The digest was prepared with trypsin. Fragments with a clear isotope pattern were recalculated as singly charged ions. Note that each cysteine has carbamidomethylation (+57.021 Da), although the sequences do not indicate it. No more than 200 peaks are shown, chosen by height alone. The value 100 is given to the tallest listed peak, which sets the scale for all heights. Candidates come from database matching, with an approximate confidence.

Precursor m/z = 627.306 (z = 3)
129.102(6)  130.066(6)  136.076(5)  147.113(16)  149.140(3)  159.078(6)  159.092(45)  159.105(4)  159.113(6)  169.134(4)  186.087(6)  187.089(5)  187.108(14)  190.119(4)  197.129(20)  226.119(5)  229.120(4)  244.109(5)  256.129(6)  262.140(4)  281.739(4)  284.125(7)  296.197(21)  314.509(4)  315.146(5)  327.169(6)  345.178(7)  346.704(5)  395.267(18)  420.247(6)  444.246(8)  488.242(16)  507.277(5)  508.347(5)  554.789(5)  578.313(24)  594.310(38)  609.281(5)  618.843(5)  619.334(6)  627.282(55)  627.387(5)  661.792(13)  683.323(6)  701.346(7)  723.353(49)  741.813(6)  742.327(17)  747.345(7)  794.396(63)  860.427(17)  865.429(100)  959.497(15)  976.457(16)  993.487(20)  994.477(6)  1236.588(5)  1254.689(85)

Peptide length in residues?
Number of residues: 19.

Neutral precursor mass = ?
That works out to 1878.896 Da: (m/z − 1.00728) × 3.

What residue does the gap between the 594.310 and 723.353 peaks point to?
The residue mass of glutamate (E) is 129.043, which matches the gap of 129.043.

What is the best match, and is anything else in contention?
1. VSSAVEAGWQAAESSSSVK (confidence 99%)

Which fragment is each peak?
865.429  y9
794.396  y8
723.353  y7
159.092  Imm-W
594.310  y6
993.487  y10
488.242  y10-H2O 2+
976.457  y10-NH3
147.113  y1
187.108  b2
444.246  b5
701.346  b8
345.178  b4
327.169  b4-H2O
256.129  b3-H2O
129.102  y1-H2O
159.078  internal SA
420.247  y4
159.113  a2
244.109  internal GW
507.277  y5
315.146  internal WQ
1236.588  y12
229.120  internal VE

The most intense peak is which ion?
m/z 865.429 is y9: the last 9 residues (AAESSSSVK), charge 1+.

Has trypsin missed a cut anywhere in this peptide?
No, none.

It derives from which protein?
Replication stress response regulator SDE2 (LOC113494416, A0A7E5VJR8, Trichoplusia ni), residues 160 to 178.

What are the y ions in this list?
y1, y4, y5, y6, y7, y8, y9, y10 and y12.